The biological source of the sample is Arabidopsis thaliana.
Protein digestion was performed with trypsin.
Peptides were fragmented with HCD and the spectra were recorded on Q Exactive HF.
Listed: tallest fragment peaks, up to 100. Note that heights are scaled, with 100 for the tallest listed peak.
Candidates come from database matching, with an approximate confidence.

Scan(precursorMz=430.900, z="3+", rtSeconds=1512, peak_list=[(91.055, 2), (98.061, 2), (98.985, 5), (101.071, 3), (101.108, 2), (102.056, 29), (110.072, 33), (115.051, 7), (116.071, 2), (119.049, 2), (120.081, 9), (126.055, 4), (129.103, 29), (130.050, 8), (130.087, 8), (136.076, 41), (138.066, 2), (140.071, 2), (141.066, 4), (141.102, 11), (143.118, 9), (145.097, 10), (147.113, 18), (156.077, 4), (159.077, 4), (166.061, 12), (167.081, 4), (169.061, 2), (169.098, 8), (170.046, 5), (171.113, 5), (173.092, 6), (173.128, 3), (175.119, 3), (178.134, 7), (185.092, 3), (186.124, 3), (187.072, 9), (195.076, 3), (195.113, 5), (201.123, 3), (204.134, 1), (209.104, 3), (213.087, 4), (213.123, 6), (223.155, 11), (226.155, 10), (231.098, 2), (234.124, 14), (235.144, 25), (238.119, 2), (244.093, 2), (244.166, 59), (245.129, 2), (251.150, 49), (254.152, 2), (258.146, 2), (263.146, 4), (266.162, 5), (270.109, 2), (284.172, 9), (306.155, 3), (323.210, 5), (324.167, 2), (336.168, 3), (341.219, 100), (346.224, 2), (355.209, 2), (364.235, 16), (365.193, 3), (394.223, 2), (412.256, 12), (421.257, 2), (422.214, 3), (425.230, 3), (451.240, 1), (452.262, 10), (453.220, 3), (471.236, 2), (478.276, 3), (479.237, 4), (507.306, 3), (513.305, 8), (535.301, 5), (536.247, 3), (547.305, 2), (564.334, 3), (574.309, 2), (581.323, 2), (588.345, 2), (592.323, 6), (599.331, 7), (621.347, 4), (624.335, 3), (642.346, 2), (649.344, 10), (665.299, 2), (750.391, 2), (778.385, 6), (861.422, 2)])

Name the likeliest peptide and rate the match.
* LHLGGGGGETAPPK (99%)

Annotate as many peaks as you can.
147.113: y1, 244.166: y2, 341.219: y3, 171.113: y3++, 412.256: y4, 513.305: y5, 642.346: y6, 251.150: b2, 364.235: b3, 421.257: b4, 478.276: b5, 535.301: b6, 592.323: b7, 649.344: b8, 778.385: b9, 129.103: y1-H2O, 130.087: y1-NH3, 226.155: y2-H2O, 323.210: y3-H2O, 624.335: y6-H2O, 346.224: b3-H2O, 574.309: b7-H2O, 861.422: b10-H2O, 223.155: a2, 507.306: a6, 621.347: a8, 750.391: a9, 115.051: internal GG, 141.102: internal AP-CO, 145.097: internal TA-CO, 159.077: internal GE-CO, 169.061: internal GE-H2O, 169.098: internal AP, 173.092: internal TA, 187.072: internal GE, 195.113: internal PP, 213.087: internal ET-H2O, 231.098: internal ET, 244.093: internal GGE, 365.193: internal HLGG, 101.108: immonium K, 102.056: immonium E, 110.072: immonium H

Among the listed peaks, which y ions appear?
y1, y2, y3, y4, y5 and y6.

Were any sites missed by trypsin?
None.

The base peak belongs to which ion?
The peak at m/z 341.219 belongs to y3, i.e. the last 3 residues (PPK), charge 1+.